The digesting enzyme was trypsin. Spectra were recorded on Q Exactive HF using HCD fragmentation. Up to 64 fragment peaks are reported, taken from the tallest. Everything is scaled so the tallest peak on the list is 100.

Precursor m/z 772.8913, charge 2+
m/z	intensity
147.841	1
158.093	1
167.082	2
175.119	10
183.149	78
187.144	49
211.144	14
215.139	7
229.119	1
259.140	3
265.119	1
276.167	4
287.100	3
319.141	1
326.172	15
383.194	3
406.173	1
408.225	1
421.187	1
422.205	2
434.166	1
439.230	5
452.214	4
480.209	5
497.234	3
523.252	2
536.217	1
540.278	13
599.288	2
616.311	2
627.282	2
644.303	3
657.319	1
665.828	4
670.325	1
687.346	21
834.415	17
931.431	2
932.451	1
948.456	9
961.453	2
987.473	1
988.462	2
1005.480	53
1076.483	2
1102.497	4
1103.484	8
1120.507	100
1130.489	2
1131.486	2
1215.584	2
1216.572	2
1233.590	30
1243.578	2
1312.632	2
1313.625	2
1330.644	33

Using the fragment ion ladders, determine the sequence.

The precursor at m/z 772.8913 with charge 2+ has a neutral mass of 1543.768 Da.

y ladder as read from the C-terminus, with water plus a proton (19.018) as the base:
y1 175.119: +156.101 = R
y2 276.167: +101.048 = T
y3 439.230: +163.063 = Y
y4 540.278: +101.048 = T
y5 687.346: +147.068 = F
y6 834.415: +147.069 = F
y7 948.456: +114.041 = N
y8 1005.480: +57.024 = G
y9 1120.507: +115.027 = D
y10 1233.590: +113.083 = L/I
y11 1330.644: +97.054 = P
The last y ion falls 214.13 short of MH+, which corresponds to a gap consistent with L/I + T

The steps fix [214.13]PLDGNFFTYTR, where a mass stands for residues that they leave open. I and L are not distinguished.

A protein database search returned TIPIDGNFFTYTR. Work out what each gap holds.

214.13 = TI (calculated 214.132)
Peptide mass: 1543.767 Da (calculated).

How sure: near certain
Identified fragments: 1120.507 -> y9 | 183.149 -> internal IP-CO | 1005.480 -> y8 | 187.144 -> a2 | 1330.644 -> y11 | 1233.590 -> y10 | 687.346 -> y5 | 834.415 -> y6 | 326.172 -> internal PID | 211.144 -> internal IP | 540.278 -> y4 | 175.119 -> y1 | 948.456 -> y7 | 1103.484 -> y9-NH3 | 215.139 -> b2 | 439.230 -> y3 | 665.828 -> y11^2 | 1102.497 -> y9-H2O | 276.167 -> y2 | 497.234 -> internal PIDGN | 287.100 -> internal DGN | 259.140 -> y2-NH3 | 383.194 -> internal PIDG | 644.303 -> internal PIDGNF | 523.252 -> y4-NH3 | 1313.625 -> y11-NH3 | 422.205 -> y3-NH3 | 1215.584 -> y10-H2O | 1312.632 -> y11-H2O | 1216.572 -> y10-NH3 | 931.431 -> y7-NH3 | 158.093 -> y1-NH3 | 319.141 -> internal GNF | 670.325 -> y5-NH3 | 229.119 -> internal ID | 987.473 -> y8-H2O | 434.166 -> internal DGNF | 265.119 -> internal TY